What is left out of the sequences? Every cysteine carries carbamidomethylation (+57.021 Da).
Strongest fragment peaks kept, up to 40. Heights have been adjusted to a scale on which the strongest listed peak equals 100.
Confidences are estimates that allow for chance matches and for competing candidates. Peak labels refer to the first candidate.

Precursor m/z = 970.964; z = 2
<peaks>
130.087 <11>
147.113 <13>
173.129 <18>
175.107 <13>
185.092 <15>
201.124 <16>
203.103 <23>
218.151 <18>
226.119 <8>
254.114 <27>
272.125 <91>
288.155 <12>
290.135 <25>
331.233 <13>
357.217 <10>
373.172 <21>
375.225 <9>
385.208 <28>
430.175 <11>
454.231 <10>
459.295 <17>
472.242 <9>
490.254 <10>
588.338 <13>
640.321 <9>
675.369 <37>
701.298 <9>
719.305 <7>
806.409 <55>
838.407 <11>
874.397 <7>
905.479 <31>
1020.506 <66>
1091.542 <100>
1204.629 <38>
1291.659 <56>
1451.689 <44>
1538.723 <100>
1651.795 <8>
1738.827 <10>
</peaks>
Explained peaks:
y1: 147.113
y2: 218.151
y3: 331.233
y4: 459.295
y5: 588.338
y6: 675.369
y7: 806.409
y8: 905.479
y9: 1020.506
y10: 1091.542
y11: 1204.629
y12: 1291.659
y13: 1451.689
y14: 1538.723
y15: 1651.795
y16: 1738.827
b2: 203.103
b3: 290.135
b5: 490.254
y1-NH3: 130.087
y2-NH3: 201.124
b2-H2O: 185.092
b3-H2O: 272.125
b4-H2O: 385.208
b5-H2O: 472.242
b7-H2O: 719.305
a2: 175.107
internal SIS: 288.155
Leading candidate: TTSISCSLADVMSEQLAK
How sure: 0.90
Formula: C79H137N21O31S2
Matched intensity: 85%
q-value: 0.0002
Protein match: Serine/threonine-protein kinase RIO3 (RIOK3, A0A8V0XND6)
Protein positions: 35-52
Species: Gallus gallus
Observed mass: 1939.913 Da

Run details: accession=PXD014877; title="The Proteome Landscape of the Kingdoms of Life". Recorded for this sample: organism: Gallus gallus; fraction: high-pH fraction 7. The protease here was trypsin. Tandem mass spectra were obtained on Q Exactive by means of HCD fragmentation.